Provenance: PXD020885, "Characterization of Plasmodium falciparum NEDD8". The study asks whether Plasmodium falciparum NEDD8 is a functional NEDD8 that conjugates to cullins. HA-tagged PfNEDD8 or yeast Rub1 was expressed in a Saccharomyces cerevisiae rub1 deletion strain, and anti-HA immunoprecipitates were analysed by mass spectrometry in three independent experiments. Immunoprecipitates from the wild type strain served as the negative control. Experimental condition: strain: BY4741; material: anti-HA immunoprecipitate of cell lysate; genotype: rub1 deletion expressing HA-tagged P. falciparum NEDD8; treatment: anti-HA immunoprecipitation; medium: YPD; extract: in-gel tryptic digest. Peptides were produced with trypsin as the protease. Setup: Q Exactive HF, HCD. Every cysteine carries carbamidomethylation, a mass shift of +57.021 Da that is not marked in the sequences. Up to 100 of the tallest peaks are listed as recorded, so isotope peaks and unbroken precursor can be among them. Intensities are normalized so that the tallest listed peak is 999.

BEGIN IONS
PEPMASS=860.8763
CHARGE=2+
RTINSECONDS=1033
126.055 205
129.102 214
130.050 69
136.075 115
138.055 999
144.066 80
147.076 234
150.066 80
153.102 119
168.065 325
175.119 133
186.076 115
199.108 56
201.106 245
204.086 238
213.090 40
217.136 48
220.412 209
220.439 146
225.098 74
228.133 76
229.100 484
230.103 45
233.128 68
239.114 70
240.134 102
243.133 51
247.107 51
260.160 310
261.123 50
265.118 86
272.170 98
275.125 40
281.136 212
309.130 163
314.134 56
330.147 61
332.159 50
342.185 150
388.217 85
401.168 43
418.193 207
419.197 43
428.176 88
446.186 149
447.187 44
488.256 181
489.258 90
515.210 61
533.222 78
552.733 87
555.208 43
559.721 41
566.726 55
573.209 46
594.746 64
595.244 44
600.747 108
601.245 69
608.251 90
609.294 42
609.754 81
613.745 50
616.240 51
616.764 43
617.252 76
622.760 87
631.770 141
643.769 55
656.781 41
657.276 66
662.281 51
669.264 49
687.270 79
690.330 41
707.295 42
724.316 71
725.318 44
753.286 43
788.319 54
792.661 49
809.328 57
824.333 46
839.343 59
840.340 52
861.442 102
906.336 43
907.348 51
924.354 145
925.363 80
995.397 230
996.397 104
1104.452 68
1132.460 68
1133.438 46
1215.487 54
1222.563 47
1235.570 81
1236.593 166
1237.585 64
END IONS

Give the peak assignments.
y2 260.16, y1 147.08, b10 995.40, a4 281.14, a5 418.19, y4 488.26, b4 309.13, int. PML 342.19, b5 446.19, b9 924.35, b10 isotope 996.40, b12-H2O^2 608.25, y4 isotope 489.26, b5-H2O 428.18, b9 isotope 925.36, b6 533.22, b12^2 617.25, y1-NH3 130.05, a11 1104.45, b11 1132.46, b6-H2O 515.21, int. TPM 330.15, b8 809.33, b11^2 566.73, b12-H2O 1215.49, b7-H2O 662.28, y2-NH3 243.13, b5 isotope 447.19, a5 isotope 419.20, b9-H2O 906.34, b13-H2O^2 656.78

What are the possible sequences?
GGGHHSFEDAHTPMLQ
Confidence: 0.99

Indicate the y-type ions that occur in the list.
y1, y2 and y4.

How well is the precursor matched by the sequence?
By calculation the m/z is 860.8785, which means an error of -2.5 ppm.

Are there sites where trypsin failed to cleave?
None present.

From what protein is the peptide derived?
Fatty acid synthase subunit beta (FAS1, P07149), residues 737 to 752.